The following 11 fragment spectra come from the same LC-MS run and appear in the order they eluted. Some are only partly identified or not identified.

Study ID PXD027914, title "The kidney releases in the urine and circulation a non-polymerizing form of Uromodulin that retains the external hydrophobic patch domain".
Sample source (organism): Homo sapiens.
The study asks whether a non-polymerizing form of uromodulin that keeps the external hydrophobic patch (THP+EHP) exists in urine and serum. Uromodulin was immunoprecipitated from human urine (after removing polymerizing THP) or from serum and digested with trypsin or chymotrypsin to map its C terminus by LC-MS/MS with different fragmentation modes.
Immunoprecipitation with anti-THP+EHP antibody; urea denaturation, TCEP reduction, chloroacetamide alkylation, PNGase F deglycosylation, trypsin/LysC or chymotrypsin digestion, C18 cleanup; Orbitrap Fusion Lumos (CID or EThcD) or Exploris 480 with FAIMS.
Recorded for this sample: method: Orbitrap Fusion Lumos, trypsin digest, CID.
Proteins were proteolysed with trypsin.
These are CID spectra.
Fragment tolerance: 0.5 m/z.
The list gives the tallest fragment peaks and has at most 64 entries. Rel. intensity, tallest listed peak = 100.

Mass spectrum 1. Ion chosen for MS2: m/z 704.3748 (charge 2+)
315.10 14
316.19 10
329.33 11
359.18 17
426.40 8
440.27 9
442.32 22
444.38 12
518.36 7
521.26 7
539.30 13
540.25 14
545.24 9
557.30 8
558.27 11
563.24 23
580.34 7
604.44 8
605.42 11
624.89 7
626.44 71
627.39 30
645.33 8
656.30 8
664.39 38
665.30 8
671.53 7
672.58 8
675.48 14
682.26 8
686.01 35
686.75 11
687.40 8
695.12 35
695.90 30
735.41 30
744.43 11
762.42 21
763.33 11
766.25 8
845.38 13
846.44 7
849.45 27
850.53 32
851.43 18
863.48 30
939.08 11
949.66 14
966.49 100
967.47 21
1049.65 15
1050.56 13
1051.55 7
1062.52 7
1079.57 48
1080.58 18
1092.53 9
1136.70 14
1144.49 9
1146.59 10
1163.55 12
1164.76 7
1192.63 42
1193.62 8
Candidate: SKLICQATGFSPR
Reliability: secure, 99%
Other candidates: nothing close
Neutral mass: 1406.735 Da
Stretches of unproven order: S1-K2, G9-F10, P12-R13
Peak annotations: 329.33 b3 | 359.18 y3 | 442.32 b4 | 540.25 y10++ | 545.24 b5 or y5-H2O | 563.24 y5 | 656.30 b6-NH3 | 664.39 y6 | 665.30 y6 isotope | 695.12 precursor-H2O++ | 735.41 y7 | 744.43 b7 | 845.38 b8 or y8-H2O | 863.48 y8 | 966.49 y9 | 967.47 y9 isotope | 1049.65 b10 | 1050.56 b10 isotope | 1062.52 y10-NH3 | 1079.57 y10 | 1080.58 y10 isotope | 1136.70 b11 | 1192.63 y11 | 1193.62 y11 isotope

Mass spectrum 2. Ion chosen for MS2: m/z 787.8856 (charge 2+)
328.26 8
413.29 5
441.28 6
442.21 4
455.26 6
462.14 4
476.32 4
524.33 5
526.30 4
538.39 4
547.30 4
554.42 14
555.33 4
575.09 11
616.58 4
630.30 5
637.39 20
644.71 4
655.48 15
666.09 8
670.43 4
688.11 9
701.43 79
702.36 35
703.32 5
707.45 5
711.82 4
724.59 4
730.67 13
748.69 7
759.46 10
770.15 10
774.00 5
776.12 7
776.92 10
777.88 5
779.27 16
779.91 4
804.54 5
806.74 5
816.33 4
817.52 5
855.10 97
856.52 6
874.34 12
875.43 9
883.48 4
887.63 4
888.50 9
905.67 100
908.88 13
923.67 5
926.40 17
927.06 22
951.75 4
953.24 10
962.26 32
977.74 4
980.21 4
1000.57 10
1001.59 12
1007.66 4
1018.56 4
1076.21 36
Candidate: N(+0.98)EC(+57.02)GILADPKGPFR
Reliability: secure, 98%
Other candidates: nothing close
Neutral mass: 1573.757 Da
Stretches of unproven order: E2-G4, P9-K10, G11-R14
Peak annotations: 462.14 b4 | 476.32 y4 | 547.30 a5 | 575.09 b5 | 670.43 b6-H2O | 688.11 b6 | 701.43 y6 | 702.36 y6 isotope | 730.67 y13++ | 759.46 b7 | 816.33 y7 | 874.34 b8 | 875.43 b8 isotope | 1000.57 y9

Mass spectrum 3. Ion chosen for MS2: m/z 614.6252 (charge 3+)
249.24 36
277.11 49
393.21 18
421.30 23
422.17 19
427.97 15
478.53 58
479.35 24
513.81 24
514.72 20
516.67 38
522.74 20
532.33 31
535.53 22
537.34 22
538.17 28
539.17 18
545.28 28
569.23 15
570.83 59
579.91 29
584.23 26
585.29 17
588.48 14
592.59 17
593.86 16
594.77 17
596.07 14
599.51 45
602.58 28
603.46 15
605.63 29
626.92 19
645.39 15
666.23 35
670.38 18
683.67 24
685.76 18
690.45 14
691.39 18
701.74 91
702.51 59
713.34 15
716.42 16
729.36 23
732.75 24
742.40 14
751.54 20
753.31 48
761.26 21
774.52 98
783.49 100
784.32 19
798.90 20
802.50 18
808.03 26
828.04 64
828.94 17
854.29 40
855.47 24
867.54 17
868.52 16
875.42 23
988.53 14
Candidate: YLPVN(+0.98)SSLLTSDC(+57.02)SER
Reliability: probable, 95%
Other candidates: nothing close
Neutral mass: 1840.854 Da
Stretches of unproven order: Y1-L2, P3-S6, S7-L8, D12-R16
Peak annotations: 249.24 a2 | 277.11 b2 | 545.28 b10++ | 584.23 y10++ | 666.23 y5 | 753.31 y6 | 783.49 y14++ | 854.29 y7 | 855.47 y7 isotope | 875.42 b8 | 988.53 b9

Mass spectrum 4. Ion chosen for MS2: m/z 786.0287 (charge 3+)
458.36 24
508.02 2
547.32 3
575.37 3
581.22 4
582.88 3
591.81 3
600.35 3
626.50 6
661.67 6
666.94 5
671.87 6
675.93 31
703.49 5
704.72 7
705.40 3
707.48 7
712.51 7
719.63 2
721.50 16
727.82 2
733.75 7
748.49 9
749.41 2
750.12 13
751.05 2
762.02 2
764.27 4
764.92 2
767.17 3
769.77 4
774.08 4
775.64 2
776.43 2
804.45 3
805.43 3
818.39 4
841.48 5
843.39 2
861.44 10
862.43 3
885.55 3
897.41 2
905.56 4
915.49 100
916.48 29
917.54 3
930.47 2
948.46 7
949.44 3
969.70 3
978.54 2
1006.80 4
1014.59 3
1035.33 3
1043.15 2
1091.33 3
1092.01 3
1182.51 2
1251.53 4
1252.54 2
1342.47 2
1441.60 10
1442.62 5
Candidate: GLTFQQN(+0.98)ASSM(+15.99)C(+57.02)VPDQDTAIR
Reliability: favoured, 80%
Other candidates: GLTFQQ(+0.98)NASSM(+15.99)C(+57.02)VPDQDTAIR [outside chance, 15%]
Neutral mass: 2355.064 Da
Peak annotations (best match): 458.36 y8++ | 547.32 b5 | 575.37 y5 | 591.81 b11++ | 671.87 b12++ | 703.49 y6 | 721.50 b13++ | 748.49 y13++ | 818.39 y7 | 841.48 y15++ | 843.39 b8-H2O | 861.44 b8 | 862.43 b8 isotope | 905.56 y16++ | 915.49 y8 | 916.48 y8 isotope | 930.47 b9-H2O | 948.46 b9 | 949.44 b9 isotope | 1014.59 y9 | 1043.15 y18++ | 1182.51 b11 | 1342.47 b12 | 1441.60 b13 | 1442.62 b13 isotope

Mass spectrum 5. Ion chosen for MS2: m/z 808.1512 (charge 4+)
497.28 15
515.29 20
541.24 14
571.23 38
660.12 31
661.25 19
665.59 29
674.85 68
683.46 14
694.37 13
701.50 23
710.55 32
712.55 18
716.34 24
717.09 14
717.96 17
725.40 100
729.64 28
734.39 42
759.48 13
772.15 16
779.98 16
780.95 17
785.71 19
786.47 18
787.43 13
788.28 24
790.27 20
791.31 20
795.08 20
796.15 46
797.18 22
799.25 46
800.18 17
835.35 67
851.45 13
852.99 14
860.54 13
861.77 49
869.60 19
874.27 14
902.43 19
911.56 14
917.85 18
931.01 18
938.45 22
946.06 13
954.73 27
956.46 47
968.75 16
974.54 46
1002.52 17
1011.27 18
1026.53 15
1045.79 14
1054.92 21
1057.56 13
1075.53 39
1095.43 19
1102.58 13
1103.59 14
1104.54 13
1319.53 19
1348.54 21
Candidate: QQTQHAVEGDC(+57.02)DIHVLKQDGQFSVLFTK isolated at M+1
Reliability: outside chance, 30%
Other candidates: QQ(+0.98)TQHAVEGDC(+57.02)DIHVLKQDGQFSVLFTK [outside chance, 5%]; QQTQ(+0.98)HAVEGDC(+57.02)DIHVLKQDGQFSVLFTK [outside chance, 5%]; Q(+0.98)QTQHAVEGDC(+57.02)DIHVLKQDGQFSVLFTK [outside chance, 5%]; something else [uncertain, 55%]
Neutral mass: 3228.576 Da (M+1 peak)
Peak annotations (best match): 571.23 y10++ | 694.37 y6 or b6 | 874.27 y15++ | 931.01 y16++ | 1026.53 y9

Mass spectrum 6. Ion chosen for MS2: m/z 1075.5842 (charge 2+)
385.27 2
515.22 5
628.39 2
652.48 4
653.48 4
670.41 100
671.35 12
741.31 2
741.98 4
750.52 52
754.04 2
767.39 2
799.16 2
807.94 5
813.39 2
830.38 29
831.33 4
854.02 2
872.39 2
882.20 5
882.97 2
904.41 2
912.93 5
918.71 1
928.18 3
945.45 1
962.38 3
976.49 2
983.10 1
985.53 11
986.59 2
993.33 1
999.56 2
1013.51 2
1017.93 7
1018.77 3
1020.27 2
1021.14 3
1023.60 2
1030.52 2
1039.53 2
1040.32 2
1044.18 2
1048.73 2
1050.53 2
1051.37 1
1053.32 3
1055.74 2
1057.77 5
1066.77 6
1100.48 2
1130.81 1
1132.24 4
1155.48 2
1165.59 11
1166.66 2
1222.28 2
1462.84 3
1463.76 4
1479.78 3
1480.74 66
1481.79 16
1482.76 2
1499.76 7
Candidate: IIVPLN(+0.98)NREN(+0.98)ISDPTSPLR
Reliability: probable, 95%
Other candidates: nothing close
Neutral mass: 2149.154 Da
Stretches of unproven order: I1-V3, P4-L5, N7-E9, I11-D13, P14-S16, P17-R19
Peak annotations: 385.27 y3 | 652.48 y6-H2O | 670.41 y6 | 671.35 y6 isotope | 750.52 y13++ | 807.94 y14++ | 912.93 y16++ | 985.53 y9 | 986.59 y9 isotope | 1050.53 b9 | 1051.37 b9 isotope | 1066.77 precursor-H2O++ | 1165.59 b10 | 1166.66 b10 isotope | 1462.84 b13-H2O | 1463.76 b13-NH3 | 1480.74 b13 | 1481.79 b13 isotope | 1499.76 y13

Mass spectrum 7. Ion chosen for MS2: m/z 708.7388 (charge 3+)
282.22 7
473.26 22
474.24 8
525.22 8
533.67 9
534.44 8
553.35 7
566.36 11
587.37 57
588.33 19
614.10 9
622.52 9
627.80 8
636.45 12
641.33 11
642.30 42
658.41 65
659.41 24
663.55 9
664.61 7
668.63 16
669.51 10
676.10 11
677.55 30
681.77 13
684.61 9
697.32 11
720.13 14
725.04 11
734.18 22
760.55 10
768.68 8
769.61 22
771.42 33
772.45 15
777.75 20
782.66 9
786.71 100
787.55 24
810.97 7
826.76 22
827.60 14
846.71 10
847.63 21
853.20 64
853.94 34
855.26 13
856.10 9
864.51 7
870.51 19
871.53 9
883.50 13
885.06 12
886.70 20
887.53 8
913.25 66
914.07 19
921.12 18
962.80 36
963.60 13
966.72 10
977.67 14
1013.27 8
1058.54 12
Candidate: VTVN(+0.98)GVDMKLPVVLANGQIR
Reliability: favoured, 70%
Other candidates: something else [outside chance, 30%]
Neutral mass: 2123.195 Da
Peak annotations: 282.22 b3-H2O | 473.26 y4 | 474.24 y4 isotope | 553.35 b6-H2O | 587.37 y5 | 588.33 y5 isotope | 627.80 b12++ | 641.33 y6-NH3 | 642.30 y18+++ | 658.41 y6 | 659.41 y6 isotope | 677.55 b13++ | 720.13 y13++ | 725.04 b14-H2O++ | 734.18 b14++ | 760.55 b15-H2O++ | 768.68 y14-H2O++ | 769.61 b15++ | 771.42 y7 | 772.45 y7 isotope | 777.75 y14++ | 826.76 b16++ or y15++ | 855.26 b17++ or y16++ | 870.51 y8 | 871.53 y8 isotope | 913.25 y17++ | 962.80 y18++ | 966.72 b19-H2O++ | 1013.27 y19++ | 1058.54 b10

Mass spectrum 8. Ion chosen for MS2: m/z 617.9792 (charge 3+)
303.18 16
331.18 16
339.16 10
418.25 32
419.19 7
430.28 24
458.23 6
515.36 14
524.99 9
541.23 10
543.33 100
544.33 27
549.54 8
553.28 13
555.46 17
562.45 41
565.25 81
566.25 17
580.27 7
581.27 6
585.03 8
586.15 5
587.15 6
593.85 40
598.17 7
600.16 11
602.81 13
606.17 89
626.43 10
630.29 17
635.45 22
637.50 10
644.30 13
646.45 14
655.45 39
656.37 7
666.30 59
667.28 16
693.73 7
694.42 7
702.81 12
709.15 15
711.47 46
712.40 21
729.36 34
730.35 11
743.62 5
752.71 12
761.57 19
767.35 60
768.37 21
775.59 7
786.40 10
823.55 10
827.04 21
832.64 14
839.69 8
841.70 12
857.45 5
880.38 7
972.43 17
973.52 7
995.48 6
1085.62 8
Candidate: GLC(+57.02)VLSVGAN(+0.98)LTTFDGAR
Reliability: secure, 99%
Other candidates: nothing close
Neutral mass: 1850.916 Da
Stretches of unproven order: G1-L2, G16-A17
Peak annotations: 303.18 y3 | 331.18 b3 | 418.25 y4 | 419.19 y4 isotope | 430.28 b4 | 543.33 b5 or b11++ | 553.28 y11-H2O++ | 562.45 y11++ | 565.25 y5 | 566.25 y5 isotope | 585.03 b12-H2O++ | 593.85 b12++ | 602.81 y12-H2O++ | 630.29 b6 | 635.45 b13-H2O++ | 644.30 b13++ | 646.45 y13-H2O++ | 655.45 y13++ | 666.30 y6 | 667.28 y6 isotope | 729.36 b7 | 730.35 b7 isotope | 761.57 y15++ | 767.35 y7 | 775.59 b15++ | 786.40 b8 | 839.69 b17++ | 841.70 y16++ | 857.45 b9 | 880.38 y8 | 972.43 b10 | 973.52 b10 isotope | 995.48 y9 | 1085.62 b11

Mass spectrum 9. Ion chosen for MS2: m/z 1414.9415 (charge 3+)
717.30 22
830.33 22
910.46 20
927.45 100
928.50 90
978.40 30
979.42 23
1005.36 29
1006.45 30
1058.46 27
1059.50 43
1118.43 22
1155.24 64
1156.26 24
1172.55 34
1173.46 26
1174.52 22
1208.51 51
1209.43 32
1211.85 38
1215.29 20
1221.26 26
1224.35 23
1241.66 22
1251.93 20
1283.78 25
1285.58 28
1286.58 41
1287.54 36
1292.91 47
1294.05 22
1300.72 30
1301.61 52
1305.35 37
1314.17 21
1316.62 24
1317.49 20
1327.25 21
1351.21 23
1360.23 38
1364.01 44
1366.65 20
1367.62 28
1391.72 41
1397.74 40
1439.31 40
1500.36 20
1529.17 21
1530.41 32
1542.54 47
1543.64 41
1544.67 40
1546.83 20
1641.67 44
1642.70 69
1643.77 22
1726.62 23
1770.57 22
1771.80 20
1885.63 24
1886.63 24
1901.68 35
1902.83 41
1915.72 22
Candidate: KC(+57.02)DPTEVELDNQIVTATQSNIC(+57.02)DEDSATETC(+57.02)YTYDR isolated at M+1
Reliability: uncertain, 50%
Other candidates: KC(+57.02)DPTEVELDNQIVTATQSN(+0.98)IC(+57.02)DEDSATETC(+57.02)YTYDR [outside chance, 10%]; KC(+57.02)DPTEVELDN(+0.98)QIVTATQSNIC(+57.02)DEDSATETC(+57.02)YTYDR [outside chance, 10%]; KC(+57.02)DPTEVELDNQIVTATQ(+0.98)SNIC(+57.02)DEDSATETC(+57.02)YTYDR [outside chance, 5%]; something else [outside chance, 25%]
Neutral mass: 4241.803 Da (M+1 peak)
Peak annotations (best match): 717.30 y5 | 830.33 b7 | 978.40 y7 | 979.42 y7 isotope | 1208.51 y9 | 1209.43 y9 isotope | 1215.29 y20++ | 1241.66 y21-H2O++ | 1301.61 b11 | 1316.62 b23++ | 1366.65 y11 | 1542.54 b13 | 1543.64 b13 isotope | 1641.67 b14 | 1642.70 y28++ | 1885.63 y15 | 1886.63 y15 isotope

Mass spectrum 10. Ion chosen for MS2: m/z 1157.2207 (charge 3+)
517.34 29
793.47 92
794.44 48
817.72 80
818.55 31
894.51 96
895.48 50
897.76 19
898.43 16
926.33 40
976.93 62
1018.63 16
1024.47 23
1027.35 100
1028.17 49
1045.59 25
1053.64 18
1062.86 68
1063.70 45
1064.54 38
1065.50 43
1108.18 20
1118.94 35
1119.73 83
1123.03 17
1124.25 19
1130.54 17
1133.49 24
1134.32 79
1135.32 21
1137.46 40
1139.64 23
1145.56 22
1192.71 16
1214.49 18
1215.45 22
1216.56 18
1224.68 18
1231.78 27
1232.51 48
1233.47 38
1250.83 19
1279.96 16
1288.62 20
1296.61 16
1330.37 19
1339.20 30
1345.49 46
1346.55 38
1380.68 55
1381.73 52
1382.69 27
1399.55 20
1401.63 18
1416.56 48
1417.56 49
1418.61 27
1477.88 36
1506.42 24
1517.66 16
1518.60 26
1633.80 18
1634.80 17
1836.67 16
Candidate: FDFQGTC(+57.02)N(+0.98)YVLATTGC(+57.02)PGVSTQGLTPFTVTTK
Reliability: outside chance, 25%
Other candidates: FDFQ(+0.98)GTC(+57.02)NYVLATTGC(+57.02)PGVSTQGLTPFTVTTK [outside chance, 20%]; FDFQGTC(+57.02)NYVLATTGC(+57.02)PGVSTQ(+0.98)GLTPFTVTTK [outside chance, 5%]; something else [uncertain, 50%]
Neutral mass: 3468.640 Da
Peak annotations (best match): 793.47 y7 | 794.44 y7 isotope | 817.72 y16++ | 894.51 y8 | 895.48 y8 isotope | 897.76 y17++ | 926.33 y18++ | 976.93 y19++ | 1027.35 y20++ | 1045.59 b19++ | 1053.64 y21-H2O++ | 1062.86 y21++ | 1064.54 y10 | 1118.94 y22++ | 1130.54 b21-H2O++ | 1134.32 b9 | 1135.32 b9 isotope | 1139.64 b21++ | 1192.71 y11 | 1215.45 b10-H2O | 1216.56 b10-H2O isotope | 1232.51 b23++ | 1288.62 b24++ | 1339.20 b25++ | 1380.68 y13 | 1381.73 y13 isotope | 1399.55 b12-H2O | 1417.56 b12 | 1418.61 b12 isotope | 1518.60 b13 | 1633.80 y16 | 1634.80 y16 isotope | 1836.67 b16

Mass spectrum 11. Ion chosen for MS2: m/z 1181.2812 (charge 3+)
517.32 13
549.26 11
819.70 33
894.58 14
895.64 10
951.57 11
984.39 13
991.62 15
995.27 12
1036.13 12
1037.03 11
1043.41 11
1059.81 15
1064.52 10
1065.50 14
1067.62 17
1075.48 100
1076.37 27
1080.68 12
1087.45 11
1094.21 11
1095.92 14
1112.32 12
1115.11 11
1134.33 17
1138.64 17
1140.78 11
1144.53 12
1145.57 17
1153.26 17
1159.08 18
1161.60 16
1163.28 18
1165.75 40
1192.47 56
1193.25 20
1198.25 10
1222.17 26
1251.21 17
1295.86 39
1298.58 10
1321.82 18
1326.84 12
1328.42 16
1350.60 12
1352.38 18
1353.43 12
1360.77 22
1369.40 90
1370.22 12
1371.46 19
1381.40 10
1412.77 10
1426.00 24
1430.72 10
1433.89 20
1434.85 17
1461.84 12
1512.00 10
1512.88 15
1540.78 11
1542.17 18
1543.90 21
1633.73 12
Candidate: YLGNATAIFFLPDEGKLQHLENELTHDIITK isolated at M+1
Reliability: uncertain, 50%
Other candidates: YLGNATAIFFLPDEGKLQHLEN(+0.98)ELTHDIITK [outside chance, 30%]; something else [outside chance, 20%]
Neutral mass: 3540.822 Da (M+1 peak)
Peak annotations (best match): 951.57 b9 | 995.27 y17++ | 1059.81 y18++ | 1115.11 b20++ | 1165.75 y20++ | 1222.17 y21++ | 1295.86 y22++ | 1369.40 y23++ | 1426.00 y24++ or y12 | 1512.00 y26++